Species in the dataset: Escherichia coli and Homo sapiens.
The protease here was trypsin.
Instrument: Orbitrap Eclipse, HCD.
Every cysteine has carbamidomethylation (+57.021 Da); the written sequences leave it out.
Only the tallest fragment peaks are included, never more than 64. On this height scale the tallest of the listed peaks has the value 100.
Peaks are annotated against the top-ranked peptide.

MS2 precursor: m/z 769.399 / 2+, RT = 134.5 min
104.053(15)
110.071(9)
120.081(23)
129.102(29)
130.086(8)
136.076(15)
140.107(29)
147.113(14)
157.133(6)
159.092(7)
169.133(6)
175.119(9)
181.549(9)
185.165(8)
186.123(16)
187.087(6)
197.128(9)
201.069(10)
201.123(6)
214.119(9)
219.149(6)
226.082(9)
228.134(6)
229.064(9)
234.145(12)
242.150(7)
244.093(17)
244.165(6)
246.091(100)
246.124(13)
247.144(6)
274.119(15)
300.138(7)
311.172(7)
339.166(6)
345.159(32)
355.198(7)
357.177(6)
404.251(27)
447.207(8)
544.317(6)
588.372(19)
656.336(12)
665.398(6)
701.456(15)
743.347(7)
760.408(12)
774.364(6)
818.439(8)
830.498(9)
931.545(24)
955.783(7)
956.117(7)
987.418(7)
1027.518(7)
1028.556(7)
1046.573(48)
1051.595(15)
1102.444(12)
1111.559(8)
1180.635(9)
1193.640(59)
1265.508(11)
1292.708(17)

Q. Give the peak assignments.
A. 104.053 = imm M; 120.081 = imm F; 129.102 = y1-H2O+; 130.086 = y1-NH3+; 147.113 = y1+; 186.123 = NV-CO internal; 201.123 = LS internal; 214.119 = NV internal; 219.149 = VF-CO internal; 229.064 = b2-NH3+; 234.145 = y2+; 242.150 = K[+56.0262]G internal; 246.091 = b2+; 247.144 = VF internal; 345.159 = b3+; 404.251 = y4+; 588.372 = y5+; 701.456 = y6+; 830.498 = y7+; 931.545 = y8+; 1028.556 = y9-H2O+; 1046.573 = y9+; 1193.640 = y10+; 1292.708 = y11+

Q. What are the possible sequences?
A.
* MNVFDTELK[+56.0262]GLSK (confidence 90%)

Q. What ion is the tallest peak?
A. m/z 246.091: b2+, the first 2 residues (MN), charge 1+.

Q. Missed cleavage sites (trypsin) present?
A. Missed cleavages: none.

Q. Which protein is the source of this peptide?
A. Sarcoplasmic/endoplasmic reticulum calcium ATPase 2 (ATP2A2, P16615, Homo sapiens), residues 452 to 464.

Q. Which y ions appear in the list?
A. y1, y2, y4, y5, y6, y7, y8, y9, y10 and y11.